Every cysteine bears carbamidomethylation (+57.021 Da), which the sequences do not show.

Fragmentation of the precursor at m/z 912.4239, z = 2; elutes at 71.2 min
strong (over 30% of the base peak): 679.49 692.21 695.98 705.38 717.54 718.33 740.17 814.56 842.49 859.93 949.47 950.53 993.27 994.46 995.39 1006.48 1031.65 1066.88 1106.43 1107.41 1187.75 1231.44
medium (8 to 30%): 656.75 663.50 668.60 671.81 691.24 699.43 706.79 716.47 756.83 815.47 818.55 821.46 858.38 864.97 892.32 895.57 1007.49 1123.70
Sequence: LQNYGELGPGTTGASSSGAG (tentative, 60%); or another sequence or form (tentative, 40%)
Labelled peaks: 1006.48 [y13], 1231.44 [b12], 705.38 [b6], 949.47 [y12], 1007.49 [y13 13C], 818.55 [b7], 858.38 [b8-NH3]

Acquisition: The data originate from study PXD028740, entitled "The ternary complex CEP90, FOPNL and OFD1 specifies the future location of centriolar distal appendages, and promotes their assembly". Sampled organism(s): Homo sapiens. Experimental condition: strain: HEK293 Flp-In T-REx; material: centrosome-nucleus complexes; extract: streptavidin pull-down (BioID). Enzymatic digestion was performed using trypsin. Data were collected with CID fragmentation on Orbitrap Fusion. Fragment m/z values are accurate only to about 0.5.